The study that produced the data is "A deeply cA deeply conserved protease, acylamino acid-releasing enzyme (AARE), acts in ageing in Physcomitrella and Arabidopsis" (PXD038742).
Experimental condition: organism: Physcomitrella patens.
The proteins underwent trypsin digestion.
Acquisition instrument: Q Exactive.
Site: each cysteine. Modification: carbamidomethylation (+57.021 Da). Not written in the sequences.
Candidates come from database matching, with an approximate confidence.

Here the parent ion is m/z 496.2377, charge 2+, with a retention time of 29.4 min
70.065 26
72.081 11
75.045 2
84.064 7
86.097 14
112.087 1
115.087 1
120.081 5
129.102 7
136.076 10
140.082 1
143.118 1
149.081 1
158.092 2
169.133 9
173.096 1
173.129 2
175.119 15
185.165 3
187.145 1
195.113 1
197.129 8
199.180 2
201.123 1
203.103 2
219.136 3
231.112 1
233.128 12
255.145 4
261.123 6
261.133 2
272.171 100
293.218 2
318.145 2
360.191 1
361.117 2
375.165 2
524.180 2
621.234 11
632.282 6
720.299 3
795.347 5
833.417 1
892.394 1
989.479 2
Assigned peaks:
70.065: imm P
72.081: imm V
112.087: imm R-NH3
136.076: imm Y
158.092: y_1-NH3
169.133: a_2
175.119: y_1
197.129: b_2
233.128: PY-CO internal
255.145: y_2-NH3
261.123: PY internal
272.171: y_2
318.145: PYG internal
360.191: b_3
361.117: GGMD internal
375.165: PYGG internal
621.234: PYGGMD internal
632.282: y_6
720.299: b_7
795.347: y_7
892.394: y_8
Best match: VPYGGMDPR (almost certain)
Molecular formula: C43H66N12O13S | Error: +1.6 ppm | Explained intensity: 78% | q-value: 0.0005 | Protein: HMA domain-containing protein (LOC112286822, A0A2K1K2L6) | Residues whose order the peaks leave open: G4-D7